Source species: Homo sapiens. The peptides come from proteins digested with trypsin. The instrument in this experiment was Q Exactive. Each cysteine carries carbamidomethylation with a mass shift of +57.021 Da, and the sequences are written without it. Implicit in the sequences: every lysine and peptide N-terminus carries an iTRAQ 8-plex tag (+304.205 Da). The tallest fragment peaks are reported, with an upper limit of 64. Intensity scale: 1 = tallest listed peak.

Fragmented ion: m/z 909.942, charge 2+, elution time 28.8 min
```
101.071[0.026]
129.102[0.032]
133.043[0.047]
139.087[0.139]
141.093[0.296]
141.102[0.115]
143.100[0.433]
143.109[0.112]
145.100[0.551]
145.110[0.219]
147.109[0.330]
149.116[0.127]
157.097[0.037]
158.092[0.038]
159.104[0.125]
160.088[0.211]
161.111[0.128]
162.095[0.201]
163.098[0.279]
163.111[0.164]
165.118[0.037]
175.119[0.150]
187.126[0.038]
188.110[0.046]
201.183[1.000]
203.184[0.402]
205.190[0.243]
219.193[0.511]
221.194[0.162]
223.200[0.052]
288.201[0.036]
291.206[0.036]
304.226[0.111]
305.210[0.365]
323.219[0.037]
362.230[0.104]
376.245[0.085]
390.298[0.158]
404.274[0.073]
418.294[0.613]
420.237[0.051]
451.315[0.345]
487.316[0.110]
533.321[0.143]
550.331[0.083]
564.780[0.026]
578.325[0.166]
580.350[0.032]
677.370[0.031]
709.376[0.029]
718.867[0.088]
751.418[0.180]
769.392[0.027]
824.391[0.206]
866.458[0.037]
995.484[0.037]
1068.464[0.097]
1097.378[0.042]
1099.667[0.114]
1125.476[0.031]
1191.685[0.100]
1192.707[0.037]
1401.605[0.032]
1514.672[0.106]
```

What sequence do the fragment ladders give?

Taking the precursor at m/z 909.942 with its charge of 2+, we get a neutral mass of 1817.869 Da.

y-ion series, C-terminus onward, starting at 19.018 (water plus a proton):
y1 451.315: +432.297 = K(+304.21)
y2 580.350: +129.035 = E
y4 751.418: +171.068 = tentatively G + N, order unknown
y5 866.458: +115.040 = D
y6 995.484: +129.026 = E
The whole peptide (MH+) lies 823.39 above the last y ion, matching a stretch of undetermined residues

b ladder, starting at 1.007 for a proton, read from the N-terminus:
b1 418.294: +417.287 = L/I with the terminal +304.21
b2 578.325: +160.031 = C(+57.02)
b3 709.376: +131.051 = M
b4 824.391: +115.015 = D
b6 1068.464: +244.073 = tentatively D + E, or M(+15.99) + P, order unknown
b7 1125.476: +57.012 = G
From the last b ion to the whole peptide (MH+ - H2O): 675.39 = a stretch of undetermined residues

Joining the ladders at b 1125.476 and y 580.350: 114.06 = N

ICMDEDGNEK matches; calculated mass 1817.875 Da. The masses do not tell L from I, so that choice is not read from the ladders.

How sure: 0.99
Peaks accounted for: 133.043 is immonium C(cam), 305.210 is tag ion, 390.298 is a1, 418.294 is b1, 451.315 is y1, 550.331 is a2, 578.325 is b2, 580.350 is y2, 677.370 is y3-NH3, 709.376 is b3, 751.418 is y4, 824.391 is b4, 866.458 is y5, 995.484 is y6, 1068.464 is b6, 1125.476 is b7, 1401.605 is y9